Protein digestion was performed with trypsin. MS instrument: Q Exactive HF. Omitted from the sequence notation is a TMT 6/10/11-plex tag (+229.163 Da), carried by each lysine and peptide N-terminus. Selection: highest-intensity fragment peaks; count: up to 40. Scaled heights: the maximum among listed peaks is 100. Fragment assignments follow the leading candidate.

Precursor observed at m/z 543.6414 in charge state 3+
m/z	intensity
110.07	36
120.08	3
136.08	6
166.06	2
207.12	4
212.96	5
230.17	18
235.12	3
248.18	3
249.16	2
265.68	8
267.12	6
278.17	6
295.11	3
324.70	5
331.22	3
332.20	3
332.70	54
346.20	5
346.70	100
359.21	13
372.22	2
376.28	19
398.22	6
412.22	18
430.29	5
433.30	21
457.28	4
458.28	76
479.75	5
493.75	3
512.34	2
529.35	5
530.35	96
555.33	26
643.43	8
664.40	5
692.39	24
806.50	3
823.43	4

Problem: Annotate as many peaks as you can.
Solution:
376.28 y1 +K
433.30 y2 +G
530.35 y3 +P
265.68 y3^2
643.43 y4 +I
806.50 y5 +Y
359.21 b1 +E
458.28 b2 +V
555.33 b3 +P
692.39 b4 +H
346.70 b4^2
823.43 b5 +M
412.22 b5^2
493.75 b6^2 +Y
512.34 y3-H2O
331.22 a1
430.29 a2
664.40 a4
207.12 int(PH-CO)
235.12 int(PH)
267.12 int(MY-CO)
295.11 int(MY)
110.07 imm. H
136.08 imm. Y
230.17 whole tag

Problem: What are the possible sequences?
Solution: EVPHMYIPGK 99%

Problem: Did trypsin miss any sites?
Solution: No.

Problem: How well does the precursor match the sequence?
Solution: The m/z should be 543.6460 in theory, so the error is -8.5 ppm.

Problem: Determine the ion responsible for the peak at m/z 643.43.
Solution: The signal at m/z 643.43 corresponds to y4, namely the last 4 residues (IPGK), charge 1+.